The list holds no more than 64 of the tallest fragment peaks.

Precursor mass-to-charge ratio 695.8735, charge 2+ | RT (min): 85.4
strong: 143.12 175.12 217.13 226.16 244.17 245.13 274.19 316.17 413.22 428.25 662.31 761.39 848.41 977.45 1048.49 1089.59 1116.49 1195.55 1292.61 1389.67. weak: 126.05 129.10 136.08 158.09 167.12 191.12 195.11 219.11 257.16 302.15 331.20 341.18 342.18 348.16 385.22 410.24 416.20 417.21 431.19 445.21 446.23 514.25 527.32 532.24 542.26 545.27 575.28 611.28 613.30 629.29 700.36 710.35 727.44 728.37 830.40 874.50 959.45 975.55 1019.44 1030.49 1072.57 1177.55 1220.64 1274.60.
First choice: (+57.02)-IMNTFSIVPSPK
Reliability: low
Neutral mass: 1389.732 Da
Peak identities: 129.10 -> y1-H2O, 143.12 -> a1, 226.16 -> y2-H2O, 244.17 -> y2, 302.15 -> b2, 331.20 -> y3, 410.24 -> y4-H2O, 416.20 -> b3, 428.25 -> y4, 527.32 -> y5, 727.44 -> y7, 874.50 -> y8, 975.55 -> y9, 1072.57 -> y10-NH3, 1089.59 -> y10, 1220.64 -> y11

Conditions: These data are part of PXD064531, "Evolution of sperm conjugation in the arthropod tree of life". Conditions of this sample: organism: Cuerna striata; material: spermatostyles (pooled from several males); extract: SDS-PAGE gel slice, in-gel tryptic digest; fraction: gel slice 3. The protein sample was treated with trypsin for digestion. Acquisition was done on Orbitrap Fusion Lumos.